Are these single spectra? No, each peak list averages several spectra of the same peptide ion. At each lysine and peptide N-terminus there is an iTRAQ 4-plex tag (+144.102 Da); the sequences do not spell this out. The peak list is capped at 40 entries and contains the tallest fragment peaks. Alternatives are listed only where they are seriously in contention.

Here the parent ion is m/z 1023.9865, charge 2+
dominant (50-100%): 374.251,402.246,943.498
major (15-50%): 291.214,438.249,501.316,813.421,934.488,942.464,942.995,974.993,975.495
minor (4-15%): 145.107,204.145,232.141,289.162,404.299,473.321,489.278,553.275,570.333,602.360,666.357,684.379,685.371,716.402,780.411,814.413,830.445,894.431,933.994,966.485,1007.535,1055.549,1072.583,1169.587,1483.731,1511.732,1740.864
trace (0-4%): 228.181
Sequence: SGLVS(ph)NEELNNLDM(ox)K
Confidence in the match: confident, 99%
Modified residues: phosphorylation on S5 and oxidation on M14
Calculated monoisotopic mass: 2045.9584 Da
Intensity explained: 75%
Assigned peaks: a3 = 374.251 | b3 = 402.246 | y2 = 438.249 | prec-H3PO4++ M+1 = 975.495 | y1 = 291.214 | prec-H3PO4++ = 974.993 | b4 = 501.316 | b8-H3PO4 = 942.464 | b7-H3PO4 = 813.421 | y3-CH4SO = 489.278 | b2 = 289.162 | b5-H3PO4 = 570.333 | y6-CH4SO = 830.445 | tag ion = 145.107 | y3 = 553.275 | b6-H3PO4 = 684.379 | b9-H3PO4 = 1055.549 | b1 = 232.141 | y5-CH4SO = 716.402 | y8-CH4SO = 1072.583 | b13-H3PO4 = 1511.732 | y4-CH4SO = 602.360 | b6-H3PO4 M+1 = 685.371 | a4 = 473.321 | y5 = 780.411 | b7-H3PO4 M+1 = 814.413 | y4 = 666.357 | y7 = 1007.535 | b10-H3PO4 = 1169.587 | a1 = 204.145

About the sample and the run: The sample was taken from Plasmodium falciparum. The experiment used HCD for fragmentation.